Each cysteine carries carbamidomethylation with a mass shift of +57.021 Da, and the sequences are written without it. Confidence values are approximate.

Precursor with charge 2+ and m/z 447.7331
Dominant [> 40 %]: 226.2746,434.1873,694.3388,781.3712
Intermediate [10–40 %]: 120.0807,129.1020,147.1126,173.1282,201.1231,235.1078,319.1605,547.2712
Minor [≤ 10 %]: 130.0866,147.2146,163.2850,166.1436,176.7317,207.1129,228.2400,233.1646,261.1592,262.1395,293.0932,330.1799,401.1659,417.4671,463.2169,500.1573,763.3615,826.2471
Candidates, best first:
- ISFIDGDK (prob. 99%)
PTMs: none; Matched intensity: 86%; Cleavages seen: 7 of 7; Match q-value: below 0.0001; From protein: Citrate synthase (CHLRE_03g149100v5, A0A2K3DVJ7); Species: Chlamydomonas reinhardtii; Observed mass: 893.452 Da
Fragment annotation:
781.3712 y7
694.3388 y6
434.1873 y4
319.1605 y3
547.2712 y5
173.1282 a2
120.0807 Imm-F
201.1231 b2
235.1078 internal-SF
129.1020 y1-18
147.1126 y1
233.1646 internal-FI-28
207.1129 internal-SF-28
763.3615 y7-18
130.0866 y1-17
262.1395 y2
330.1799 b3-18
401.1659 internal-IDGD
261.1592 internal-FI
463.2169 internal-SFID

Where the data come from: Species listed for the study: Synechocystis sp. PCC 6803 and Chlamydomonas reinhardtii. Sample details: extract: co-immunoprecipitation eluate, in-gel trypsin digest. Proteolysis was carried out with trypsin. Spectra were acquired by HCD fragmentation.